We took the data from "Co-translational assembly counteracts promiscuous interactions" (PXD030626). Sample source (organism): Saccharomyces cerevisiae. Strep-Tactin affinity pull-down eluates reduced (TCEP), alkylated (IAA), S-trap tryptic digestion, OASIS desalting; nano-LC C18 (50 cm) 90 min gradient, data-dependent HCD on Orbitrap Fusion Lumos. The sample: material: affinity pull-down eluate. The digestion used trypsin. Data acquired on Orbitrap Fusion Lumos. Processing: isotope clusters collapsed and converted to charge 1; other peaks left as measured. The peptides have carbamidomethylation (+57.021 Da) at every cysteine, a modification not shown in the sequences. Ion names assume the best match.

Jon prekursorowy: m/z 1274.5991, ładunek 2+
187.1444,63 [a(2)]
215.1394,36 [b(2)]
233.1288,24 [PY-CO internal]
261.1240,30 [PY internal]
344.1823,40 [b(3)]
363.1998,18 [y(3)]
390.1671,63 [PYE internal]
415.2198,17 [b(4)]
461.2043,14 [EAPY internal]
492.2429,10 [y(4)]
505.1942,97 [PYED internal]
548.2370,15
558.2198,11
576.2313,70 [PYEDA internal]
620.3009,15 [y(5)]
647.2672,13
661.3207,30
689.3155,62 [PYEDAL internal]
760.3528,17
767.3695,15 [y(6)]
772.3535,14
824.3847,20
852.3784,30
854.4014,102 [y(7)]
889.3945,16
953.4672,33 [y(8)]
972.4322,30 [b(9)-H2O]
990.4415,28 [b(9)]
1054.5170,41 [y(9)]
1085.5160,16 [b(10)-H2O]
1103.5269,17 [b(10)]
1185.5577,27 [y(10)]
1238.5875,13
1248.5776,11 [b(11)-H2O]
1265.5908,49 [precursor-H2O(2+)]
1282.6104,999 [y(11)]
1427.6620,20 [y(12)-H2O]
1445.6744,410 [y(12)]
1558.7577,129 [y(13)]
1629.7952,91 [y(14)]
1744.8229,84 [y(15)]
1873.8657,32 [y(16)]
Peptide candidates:
- TIEAPYEDALYPMTVSFQESTR (prob. 0.99)
Modified residues: none
Elemental formula: C113H170N26O39S
Theoretical neutral mass: 2547.1839 Da
Cleavages seen: 17 of 21
Measured neutral mass: 2547.184 Da
Specificity: one end was not made by the enzyme